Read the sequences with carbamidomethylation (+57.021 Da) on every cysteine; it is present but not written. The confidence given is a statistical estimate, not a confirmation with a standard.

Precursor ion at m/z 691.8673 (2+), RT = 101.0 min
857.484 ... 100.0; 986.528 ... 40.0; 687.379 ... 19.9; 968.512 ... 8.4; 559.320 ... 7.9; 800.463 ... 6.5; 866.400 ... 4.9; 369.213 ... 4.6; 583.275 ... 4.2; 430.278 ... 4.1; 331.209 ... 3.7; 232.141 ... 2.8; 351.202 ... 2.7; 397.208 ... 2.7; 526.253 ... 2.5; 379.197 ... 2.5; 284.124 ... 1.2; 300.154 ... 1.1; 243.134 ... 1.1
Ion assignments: y2 232.141, y3 331.209, y4 430.278, y5 559.320, y6 687.379, y7 800.463, y8 857.484, y9 986.528, b3 284.124, b4 397.208, b5 526.253, b6 583.275, y9-H2O 968.512, b4-H2O 379.197, a4 369.213, internal LE 243.134, internal LEG 300.154
Best match: [Gln->pyro-Glu]-QATLEGLQEVVGR
Probability correct: 99%
PTMs: cyclisation to pyroglutamate on the N-terminus
Theoretical neutral mass: 1381.7201 Da
Intensity explained: 97%
Cleavages seen: 9 of 12
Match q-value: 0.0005
Protein: EMILIN-1 (EMILIN1, Q9Y6C2)
Taxon: Homo sapiens
Observed mass: 1381.720 Da
Order not fixed by the main ion series: Q1-T3, G12-R13

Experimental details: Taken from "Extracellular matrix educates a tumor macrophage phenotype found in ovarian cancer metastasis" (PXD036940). The origin of the sample is Homo sapiens. Conditions of this sample: clinical group: ovarian cancer metastasis; extract: ECM enrichment, urea solubilization, trypsin digest. Proteolysis was carried out with trypsin. The instrument was Q Exactive.